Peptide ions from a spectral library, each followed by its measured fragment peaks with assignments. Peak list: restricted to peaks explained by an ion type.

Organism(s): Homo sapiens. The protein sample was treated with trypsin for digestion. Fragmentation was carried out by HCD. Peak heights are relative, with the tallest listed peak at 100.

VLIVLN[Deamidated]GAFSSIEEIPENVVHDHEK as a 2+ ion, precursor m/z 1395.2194
185.164 ... 18 = a2
213.159 ... 41 = b2
326.243 ... 56 = b3
397.317 ... 11 = a4
413.212 ... 17 = y3
425.311 ... 32 = b4
439.327 ... 8 = int(LIVL)
528.240 ... 10 = y4
538.395 ... 6 = b5
665.299 ... 21 = y5
764.366 ... 12 = y6
781.478 ... 6 = b8
977.489 ... 10 = y8
1060.504 ... 5 = y19-NH3++
1069.012 ... 35 = y19++
1126.528 ... 12 = y20++
1183.071 ... 5 = y21++
1183.568 ... 9 = y21++ M+1
1185.558 ... 8 = y10-H2O
1203.572 ... 100 = y10
1316.660 ... 16 = y11
1386.212 ... 15 = prec-H2O++
1445.698 ... 9 = y12
1574.735 ... 12 = y13
1687.807 ... 6 = y14
1861.877 ... 10 = y16
2008.950 ... 5 = y17
2009.963 ... 6 = y17 M+1
2137.035 ... 6 = y19
Est. probability: 0.99

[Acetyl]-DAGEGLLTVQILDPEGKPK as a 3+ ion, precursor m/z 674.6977
129.102 ... 19 = y1-H2O
130.049 ... 21 = a1
147.113 ... 20 = y1
173.128 ... 18 = int(TV-CO)
183.111 ... 16 = int(TV-H2O)
201.086 ... 100 = a2
201.123 ... 18 = int(TV)
211.070 ... 29 = b2-H2O
229.081 ... 72 = b2
244.163 ... 16 = y2
286.103 ... 36 = b3
329.180 ... 13 = int(TVQ)
412.216 ... 18 = int(PEGK)
472.162 ... 14 = b5
655.376 ... 83 = y6
662.874 ... 18 = y12++
719.415 ... 32 = y13++
770.402 ... 44 = y7
804.474 ... 51 = y15++
883.490 ... 54 = y8
897.503 ... 31 = y17++
996.572 ... 46 = y9
1124.644 ... 34 = y10
1223.685 ... 19 = y11
1324.753 ... 19 = y12
Est. probability: 0.99

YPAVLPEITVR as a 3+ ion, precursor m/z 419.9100
136.076 ... 15 = imm. Y
158.092 ... 5 = y1-NH3
169.097 ... 22 = int(PA)
173.128 ... 7 = int(TV-CO)
175.119 ... 31 = y1
199.108 ... 11 = int(PE-CO)
201.123 ... 6 = int(TV)
227.103 ... 20 = int(PE)
233.128 ... 7 = a2
257.161 ... 6 = y2-NH3
261.123 ... 11 = b2
268.165 ... 44 = int(PAV)
274.187 ... 16 = y2
332.160 ... 24 = b3
348.705 ... 18 = y6-H2O++
357.711 ... 23 = y6++
375.235 ... 100 = y3
381.249 ... 30 = int(PAVL)
403.233 ... 23 = a4
431.229 ... 38 = b4
488.319 ... 92 = y4
516.318 ... 28 = a5
544.313 ... 61 = b5
599.351 ... 27 = y5-H2O
617.361 ... 39 = y5
696.404 ... 5 = y6-H2O
714.414 ... 28 = y6
770.408 ... 16 = b7
Est. probability: 0.98

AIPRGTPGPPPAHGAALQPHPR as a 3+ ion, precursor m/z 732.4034
110.072 ... 71 = imm. H
157.133 ... 34 = a2
175.118 ... 17 = y1
472.769 ... 13 = b10++
473.275 ... 14 = b10++ M+1
506.284 ... 41 = y4
542.293 ... 38 = y10++
625.349 ... 13 = b13++
625.848 ... 13 = b13++ M+1
653.852 ... 30 = b14++
674.864 ... 17 = y13++
689.376 ... 44 = b15++
723.392 ... 34 = y14++
747.419 ... 16 = y6
750.426 ... 75 = b8
818.462 ... 35 = y7
889.502 ... 19 = y8
946.522 ... 100 = y9
1112.616 ... 44 = b12
1154.613 ... 13 = y11
1251.665 ... 14 = y12
1348.717 ... 12 = y13
Est. probability: 0.99

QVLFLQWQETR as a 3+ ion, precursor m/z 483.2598
120.081 ... 64 = imm. F
158.092 ... 9 = y1-NH3
159.091 ... 100 = imm. W
175.119 ... 48 = y1
185.164 ... 76 = int(VL-CO)
210.124 ... 11 = b2-H2O
213.159 ... 28 = int(VL)
228.134 ... 24 = b2
233.164 ... 27 = int(LF-CO)
242.150 ... 10 = int(LQ)
261.159 ... 20 = int(LF)
276.166 ... 94 = y2
323.207 ... 26 = b3-H2O
324.191 ... 19 = b3-NH3
341.217 ... 36 = b3
387.198 ... 11 = y3-H2O
405.209 ... 49 = y3
470.274 ... 36 = b4-H2O
471.264 ... 10 = b4-NH3
488.285 ... 28 = b4
515.254 ... 18 = y4-H2O
516.239 ... 37 = y4-NH3
533.267 ... 65 = y4
719.348 ... 60 = y5
Est. probability: 0.99